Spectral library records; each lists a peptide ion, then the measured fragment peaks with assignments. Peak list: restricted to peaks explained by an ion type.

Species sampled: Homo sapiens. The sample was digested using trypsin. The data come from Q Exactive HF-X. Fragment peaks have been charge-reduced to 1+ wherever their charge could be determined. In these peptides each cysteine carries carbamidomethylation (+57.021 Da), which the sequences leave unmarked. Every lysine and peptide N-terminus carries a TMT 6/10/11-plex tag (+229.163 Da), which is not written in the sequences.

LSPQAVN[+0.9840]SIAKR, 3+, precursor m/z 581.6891
• 112.087(0.100) "R-NH3 immonium"
• 158.092(0.134) "y1-NH3"
• 175.119(1.000) "y1"
• 230.170(0.780) "cleaved tag"
• 315.259(0.211) "a1"
• 343.254(0.340) "b1"
• 430.288(0.160) "b2"
• 459.782(0.095) "y6^2+"
• 655.399(0.109) "b4"
• 726.436(0.051) "b5"
• 803.531(0.695) "y5"
• 918.558(0.080) "y6"
• 1313.774(0.121) "y10"
• 1743.055(0.338) "prec"
How sure: very high

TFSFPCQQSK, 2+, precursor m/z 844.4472
• 101.071(0.035) "Q immonium"
• 120.081(0.035) "F immonium"
• 230.170(1.000) "cleaved tag"
• 303.223(0.095) "a1"
• 331.218(0.239) "b1"
• 376.276(0.203) "y1"
• 386.149(0.044) "internal PCQ"
• 450.291(0.067) "a2"
• 463.308(0.183) "y2"
• 478.286(0.188) "b2"
• 488.758(0.034) "y6^2+"
• 514.210(0.034) "internal PCQQ"
• 537.324(0.075) "a3"
• 547.309(0.056) "b3-H2O"
• 565.319(0.427) "b3"
• 591.367(0.127) "y3"
• 684.392(0.199) "a4"
• 694.378(0.089) "b4-H2O"
• 702.397(0.032) "y4-NH3"
• 712.387(0.239) "b4"
• 719.425(0.062) "y4"
• 879.455(0.056) "y5"
• 976.509(0.607) "y6"
• 1097.528(0.046) "b7"
• 1123.578(0.084) "y7"
• 1210.610(0.073) "y8"
• 1225.589(0.034) "b8"
• 1357.671(0.056) "y9"
How sure: very high